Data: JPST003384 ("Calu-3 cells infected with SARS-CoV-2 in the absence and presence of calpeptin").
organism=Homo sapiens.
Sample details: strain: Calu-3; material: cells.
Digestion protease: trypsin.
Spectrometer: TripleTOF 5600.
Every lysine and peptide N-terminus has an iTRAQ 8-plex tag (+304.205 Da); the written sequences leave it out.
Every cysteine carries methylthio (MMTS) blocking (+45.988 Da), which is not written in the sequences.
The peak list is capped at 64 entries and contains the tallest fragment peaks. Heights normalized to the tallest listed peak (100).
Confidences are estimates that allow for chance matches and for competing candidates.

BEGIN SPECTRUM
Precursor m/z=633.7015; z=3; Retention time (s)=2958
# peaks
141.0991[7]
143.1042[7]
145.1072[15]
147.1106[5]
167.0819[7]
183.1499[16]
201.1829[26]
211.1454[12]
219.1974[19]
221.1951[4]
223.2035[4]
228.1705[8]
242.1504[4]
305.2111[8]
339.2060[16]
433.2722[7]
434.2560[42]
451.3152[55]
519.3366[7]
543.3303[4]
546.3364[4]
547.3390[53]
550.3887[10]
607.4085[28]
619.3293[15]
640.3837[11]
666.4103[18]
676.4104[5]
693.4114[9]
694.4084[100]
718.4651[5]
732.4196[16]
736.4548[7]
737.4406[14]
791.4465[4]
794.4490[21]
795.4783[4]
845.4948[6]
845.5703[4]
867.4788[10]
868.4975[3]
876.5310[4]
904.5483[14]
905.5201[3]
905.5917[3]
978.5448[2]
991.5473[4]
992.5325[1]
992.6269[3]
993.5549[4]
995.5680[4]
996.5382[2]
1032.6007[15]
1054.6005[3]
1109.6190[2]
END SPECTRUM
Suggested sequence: ELFPIQMEGVK (confidence 0.99)
PTMs: only the fixed ones; Chemical formula: C73[13C]14H143N19[15N]2O23S; Calculated mass: 1898.0797 Da; Precursor error: +1.6 ppm; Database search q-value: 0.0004; Protein: Mitochondrial import receptor subunit TOM40 homolog (TOMM40, O96008); Organism: Homo sapiens; Precursor neutral mass: 1898.083 Da
Assigned peaks: 183.1499 int(PI-28) | 211.1454 int(PI) | 242.1504 int(IQ) | 305.2111 tag ion | 339.2060 int(PIQ) | 434.2560 b1 | 451.3152 y1 | 519.3366 a2 | 547.3390 b2 | 550.3887 y2 | 607.4085 y3 | 666.4103 a3 | 676.4104 b3-18 | 694.4084 b3 | 736.4548 y4 | 791.4465 b4 | 867.4788 y5 | 904.5483 b5 | 995.5680 y6 | 1032.6007 b6